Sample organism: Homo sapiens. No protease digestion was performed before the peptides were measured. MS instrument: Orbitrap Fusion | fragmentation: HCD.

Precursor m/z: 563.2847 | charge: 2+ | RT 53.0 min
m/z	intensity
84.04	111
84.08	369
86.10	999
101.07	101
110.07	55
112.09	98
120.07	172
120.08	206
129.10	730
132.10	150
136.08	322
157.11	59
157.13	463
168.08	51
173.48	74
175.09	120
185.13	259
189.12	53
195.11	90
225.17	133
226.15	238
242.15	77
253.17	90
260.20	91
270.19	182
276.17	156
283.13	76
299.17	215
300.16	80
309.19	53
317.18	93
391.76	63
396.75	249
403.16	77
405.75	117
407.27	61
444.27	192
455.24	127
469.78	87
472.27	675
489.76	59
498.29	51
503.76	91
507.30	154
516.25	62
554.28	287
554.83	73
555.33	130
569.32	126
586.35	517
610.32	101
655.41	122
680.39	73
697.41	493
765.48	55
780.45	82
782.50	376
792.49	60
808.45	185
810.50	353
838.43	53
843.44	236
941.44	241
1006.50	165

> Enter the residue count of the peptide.
Peptide length = 10 residues.

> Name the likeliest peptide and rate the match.
ALCDIKQAYT
Estimated probability: 0.99

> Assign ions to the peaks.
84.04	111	immonium Q-NH3
84.08	369	immonium K-NH3
86.10	999	immonium L/I
101.07	101	immonium Q
110.07	55	?
112.09	98	?
120.07	172	y1
120.08	206	?
129.10	730	?
132.10	150	?
136.08	322	immonium Y
157.11	59	?
157.13	463	a2
168.08	51	?
173.48	74	?
175.09	120	?
185.13	259	b2
189.12	53	?
195.11	90	?
225.17	133	?
226.15	238	?
242.15	77	?
253.17	90	?
260.20	91	?
270.19	182	?
276.17	156	?
283.13	76	y2
299.17	215	?
300.16	80	?
309.19	53	?
317.18	93	?
391.76	63	?
396.75	249	?
403.16	77	b4
405.75	117	?
407.27	61	?
444.27	192	?
455.24	127	?
469.78	87	?
472.27	675	?
489.76	59	?
498.29	51	?
503.76	91	b9 2+
507.30	154	?
516.25	62	b5
554.28	287	parent-H2O 2+
554.83	73	?
555.33	130	?
569.32	126	?
586.35	517	?
610.32	101	y5
655.41	122	?
680.39	73	?
697.41	493	?
765.48	55	?
780.45	82	?
782.50	376	?
792.49	60	?
808.45	185	?
810.50	353	?
838.43	53	y7
843.44	236	b8
941.44	241	y8
1006.50	165	b9

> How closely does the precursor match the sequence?
The error is +1.1 ppm relative to the theoretical m/z of 563.2841.

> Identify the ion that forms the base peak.
The ion at m/z 86.10 is immonium L/I, corresponding to the immonium ion of leucine or isoleucine.

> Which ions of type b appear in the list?
b2, b4, b5, b8 and b9.